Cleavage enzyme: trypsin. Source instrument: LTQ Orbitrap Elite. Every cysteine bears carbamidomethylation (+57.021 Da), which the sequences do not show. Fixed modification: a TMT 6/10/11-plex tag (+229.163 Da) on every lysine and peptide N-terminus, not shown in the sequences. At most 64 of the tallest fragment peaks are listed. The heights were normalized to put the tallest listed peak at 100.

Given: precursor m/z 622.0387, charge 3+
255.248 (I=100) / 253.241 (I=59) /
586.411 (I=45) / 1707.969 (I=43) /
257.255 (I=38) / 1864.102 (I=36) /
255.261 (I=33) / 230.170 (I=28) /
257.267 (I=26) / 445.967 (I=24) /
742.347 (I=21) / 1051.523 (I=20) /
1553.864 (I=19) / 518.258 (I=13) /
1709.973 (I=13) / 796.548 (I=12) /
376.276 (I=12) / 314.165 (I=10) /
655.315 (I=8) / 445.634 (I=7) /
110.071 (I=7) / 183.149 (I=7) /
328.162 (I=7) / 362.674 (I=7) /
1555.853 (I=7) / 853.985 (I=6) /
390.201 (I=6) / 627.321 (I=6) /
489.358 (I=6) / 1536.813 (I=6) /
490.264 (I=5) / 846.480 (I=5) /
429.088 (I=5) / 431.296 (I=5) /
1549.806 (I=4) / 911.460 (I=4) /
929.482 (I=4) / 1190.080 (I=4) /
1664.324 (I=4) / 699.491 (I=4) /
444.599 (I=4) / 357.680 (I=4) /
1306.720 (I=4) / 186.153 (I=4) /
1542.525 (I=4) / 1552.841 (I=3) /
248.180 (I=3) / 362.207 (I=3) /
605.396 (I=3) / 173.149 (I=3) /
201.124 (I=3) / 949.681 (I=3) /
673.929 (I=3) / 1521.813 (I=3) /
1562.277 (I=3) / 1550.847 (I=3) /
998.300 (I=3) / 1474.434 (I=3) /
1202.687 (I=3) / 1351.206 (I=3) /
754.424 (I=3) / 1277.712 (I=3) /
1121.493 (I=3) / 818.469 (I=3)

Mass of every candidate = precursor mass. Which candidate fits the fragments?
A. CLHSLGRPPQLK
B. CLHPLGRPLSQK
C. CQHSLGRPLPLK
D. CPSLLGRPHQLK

Choice C, CQHSLGRPLPLK.

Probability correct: 99%
Fragment annotation:
m/z 376.276: y1 +K
m/z 489.358: y2 +L
m/z 586.411: y3 +P
m/z 699.491: y4 +L
m/z 796.548: y5 +P
m/z 605.396: y9²⁺
m/z 673.929: y10²⁺ +H
m/z 390.201: b1 +C
m/z 518.258: b2 +Q
m/z 655.315: b3 +H
m/z 328.162: b3²⁺
m/z 742.347: b4 +S
m/z 362.674: b4-H2O²⁺
m/z 1051.523: b7-NH3
m/z 362.207: a1
m/z 490.264: a2
m/z 627.321: a3
m/z 1864.102: p
m/z 110.071: imm H
m/z 230.170: tag ion